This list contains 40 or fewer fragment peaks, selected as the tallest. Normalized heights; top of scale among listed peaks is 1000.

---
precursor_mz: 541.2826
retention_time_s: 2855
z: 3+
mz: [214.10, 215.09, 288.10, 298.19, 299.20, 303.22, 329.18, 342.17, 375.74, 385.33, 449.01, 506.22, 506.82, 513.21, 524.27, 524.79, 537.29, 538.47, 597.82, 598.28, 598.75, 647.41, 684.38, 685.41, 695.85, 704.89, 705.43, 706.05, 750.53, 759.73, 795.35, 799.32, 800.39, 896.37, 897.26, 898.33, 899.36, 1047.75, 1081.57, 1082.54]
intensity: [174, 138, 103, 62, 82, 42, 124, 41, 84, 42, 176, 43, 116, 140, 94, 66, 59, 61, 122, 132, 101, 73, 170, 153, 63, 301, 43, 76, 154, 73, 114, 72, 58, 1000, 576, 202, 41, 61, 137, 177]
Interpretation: NVDVIGKPDFAYQR
Estimated confidence: confident, 99%
Other contenders: n/a
Modifications: none; Calculated monoisotopic mass: 1620.8260 Da; Matched intensity: 60%; Bond coverage: 10 of 13; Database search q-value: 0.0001; Neutral mass: 1620.826 Da
Matched peaks: 214.10 b2 | 303.22 y2 | 329.18 b3 | 449.01 y7 2+ | 524.27 b5-NH3 | 537.29 y4 | 597.82 y10 2+ | 598.28 b6 | 647.41 y11 2+ | 684.38 y5 | 695.85 y12-H2O 2+ | 704.89 y12 2+ | 799.32 y6 | 896.37 y7 | 897.26 y7 M+1 | 1081.57 y9

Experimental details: Sampled organism(s): Arabidopsis thaliana. The sample: genotype: DCS5 overexpression (YFP tag); treatment: immunoprecipitation bait DCS5 (YFP tag). Protein cleavage by trypsin. How were the spectra acquired? On Orbitrap Fusion, using HCD. Expect fragment mass errors of up to 0.5 m/z.